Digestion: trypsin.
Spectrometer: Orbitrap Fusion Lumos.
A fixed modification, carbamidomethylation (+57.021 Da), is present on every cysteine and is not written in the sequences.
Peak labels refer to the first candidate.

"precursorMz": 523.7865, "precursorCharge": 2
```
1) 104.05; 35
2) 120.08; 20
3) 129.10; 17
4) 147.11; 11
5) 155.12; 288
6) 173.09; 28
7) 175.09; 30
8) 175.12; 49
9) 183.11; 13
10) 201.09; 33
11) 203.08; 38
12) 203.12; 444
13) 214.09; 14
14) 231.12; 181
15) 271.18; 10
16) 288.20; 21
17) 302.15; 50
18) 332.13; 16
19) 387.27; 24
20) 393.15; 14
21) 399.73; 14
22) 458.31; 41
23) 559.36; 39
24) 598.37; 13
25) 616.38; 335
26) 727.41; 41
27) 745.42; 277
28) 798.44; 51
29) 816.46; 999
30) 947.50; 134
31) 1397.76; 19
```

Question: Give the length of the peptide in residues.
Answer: The peptide has 10 residues.

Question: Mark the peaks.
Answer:
| m/z | ion |
|---|---|
| 175.12 | y1 |
| 288.20 | y2 |
| 387.27 | y3 |
| 458.31 | y4 |
| 559.36 | y5 |
| 616.38 | y6 |
| 745.42 | y7 |
| 816.46 | y8 |
| 947.50 | y9 |
| 231.12 | b2 |
| 302.15 | b3 |
| 271.18 | y2-NH3 |
| 598.37 | y6-H2O |
| 727.41 | y7-H2O |
| 798.44 | y8-H2O |
| 399.73 | y8-H2O++ |
| 203.12 | a2 |
| 173.09 | TA internal |
| 175.09 | MA-CO internal |
| 201.09 | AE internal |
| 203.08 | MA internal |
| 332.13 | MAE internal |
| 104.05 | immonium M |

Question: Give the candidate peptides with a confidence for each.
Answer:
* VMAEGTAVLR, 99%

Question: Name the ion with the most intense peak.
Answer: m/z: 816.46 | Ion: y8 | Description: the last 8 residues (AEGTAVLR), charge 1+

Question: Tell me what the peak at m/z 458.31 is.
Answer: m/z 458.31 is y4: the last 4 residues (AVLR), charge 1+.

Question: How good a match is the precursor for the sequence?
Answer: Calculated m/z 523.7868 implies an error of -0.5 ppm.

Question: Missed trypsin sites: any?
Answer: None.